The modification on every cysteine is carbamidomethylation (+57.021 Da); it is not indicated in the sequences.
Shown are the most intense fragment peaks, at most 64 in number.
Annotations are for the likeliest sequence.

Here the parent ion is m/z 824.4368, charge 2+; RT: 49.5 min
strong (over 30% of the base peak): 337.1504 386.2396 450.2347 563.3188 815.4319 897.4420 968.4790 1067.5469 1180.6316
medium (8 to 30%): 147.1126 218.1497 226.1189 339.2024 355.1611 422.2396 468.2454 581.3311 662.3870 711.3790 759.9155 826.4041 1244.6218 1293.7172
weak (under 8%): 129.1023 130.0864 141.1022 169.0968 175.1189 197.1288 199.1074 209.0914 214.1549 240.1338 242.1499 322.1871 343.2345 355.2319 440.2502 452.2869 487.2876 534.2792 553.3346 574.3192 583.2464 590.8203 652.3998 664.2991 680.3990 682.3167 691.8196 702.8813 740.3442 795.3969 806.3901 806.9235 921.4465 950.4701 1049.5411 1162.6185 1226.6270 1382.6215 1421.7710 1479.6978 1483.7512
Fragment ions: {"y1+": 147.1126, "y2+": 218.1497, "y4+": 386.2396, "y5+": 487.2876, "y7+": 711.3790, "y8+": 826.4041, "y9+": 897.4420, "y10+": 968.4790, "y11+": 1067.5469, "y11++": 534.2792, "y12+": 1180.6316, "y12++": 590.8203, "y13+": 1293.7172, "y14+": 1421.7710, "y15++": 759.9155, "b3+": 355.1611, "b4+": 468.2454, "b5+": 581.3311, "b6+": 680.3990, "y1-H2O+": 129.1023, "y1-NH3+": 130.0864, "y10-H2O+": 950.4701, "y11-H2O+": 1049.5411, "y12-H2O+": 1162.6185, "y14-NH3++": 702.8813, "b2-H2O+": 209.0914, "b3-H2O+": 337.1504, "b4-H2O+": 450.2347, "b5-H2O+": 563.3188, "b6-H2O+": 662.3870, "b12-H2O+": 1244.6218, "b15-H2O+": 1483.7512, "a2+": 199.1074, "a4+": 440.2502, "a5+": 553.3346, "a6+": 652.3998, "parent-H2O++": 815.4319, "internal PA-CO": 141.1022, "internal PA": 169.0968, "internal QL-CO": 214.1549, "internal PQ": 226.1189, "internal PAA": 240.1338, "internal QL": 242.1499, "internal PQL": 339.2024, "internal QLL": 355.2319, "internal PQLL": 452.2869}
Candidate sequences:
- EPQLLVAADH[Oxidation]ATPAAK - tentative

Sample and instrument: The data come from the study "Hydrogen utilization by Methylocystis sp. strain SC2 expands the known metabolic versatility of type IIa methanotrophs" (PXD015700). Material from Methylocystis hydrogenophila was analysed. The sample: strain: SC2; material: cells. Protease used: trypsin. Measurements were performed with Q Exactive as the instrument.